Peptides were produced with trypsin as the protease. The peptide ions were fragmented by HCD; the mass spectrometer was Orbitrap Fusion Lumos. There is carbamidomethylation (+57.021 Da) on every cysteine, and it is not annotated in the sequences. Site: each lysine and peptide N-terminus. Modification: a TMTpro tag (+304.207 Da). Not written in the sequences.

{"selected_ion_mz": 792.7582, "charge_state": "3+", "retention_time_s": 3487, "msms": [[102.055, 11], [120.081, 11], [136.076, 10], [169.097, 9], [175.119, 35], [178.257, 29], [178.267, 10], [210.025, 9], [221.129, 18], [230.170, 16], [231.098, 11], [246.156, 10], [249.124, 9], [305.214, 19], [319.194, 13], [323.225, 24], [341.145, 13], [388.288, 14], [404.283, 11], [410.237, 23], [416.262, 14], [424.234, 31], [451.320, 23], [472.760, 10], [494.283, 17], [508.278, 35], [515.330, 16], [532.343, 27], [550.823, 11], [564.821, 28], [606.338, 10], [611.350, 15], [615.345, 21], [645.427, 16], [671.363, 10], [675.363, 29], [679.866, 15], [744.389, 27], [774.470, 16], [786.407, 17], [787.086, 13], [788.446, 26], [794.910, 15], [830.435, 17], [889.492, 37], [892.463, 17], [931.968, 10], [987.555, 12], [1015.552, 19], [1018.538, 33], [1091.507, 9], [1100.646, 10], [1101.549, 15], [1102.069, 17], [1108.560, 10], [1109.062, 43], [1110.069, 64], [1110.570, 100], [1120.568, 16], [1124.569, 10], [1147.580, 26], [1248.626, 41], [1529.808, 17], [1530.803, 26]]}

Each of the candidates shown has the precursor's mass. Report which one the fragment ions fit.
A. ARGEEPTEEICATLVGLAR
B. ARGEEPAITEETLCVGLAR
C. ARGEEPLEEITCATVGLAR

B, that is, ARGEEPAITEETLCVGLAR. Matched ions (b and y): 8 for A, 20 for B and 8 for C.

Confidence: 99%
Fragment matches:
y1 175.119
y2 246.156
y4 416.262
y5 515.330
y6 675.363
y7 788.446
y8 889.492
y9 1018.538
y10 1147.580
y11 1248.626
y14 1529.808
b5^2+ 424.234
b6^2+ 472.760
b7 1015.552
b7^2+ 508.278
b8^2+ 564.821
b9^2+ 615.345
b10^2+ 679.866
b11^2+ 744.389
b12^2+ 794.910
b5-17 830.435
b9-18^2+ 606.338
a7 987.555
precursor-17^3+ 787.086
internal PA 169.097
internal TE 231.098
Imm-E 102.055
whole tag 305.214
y14 iso1 1530.803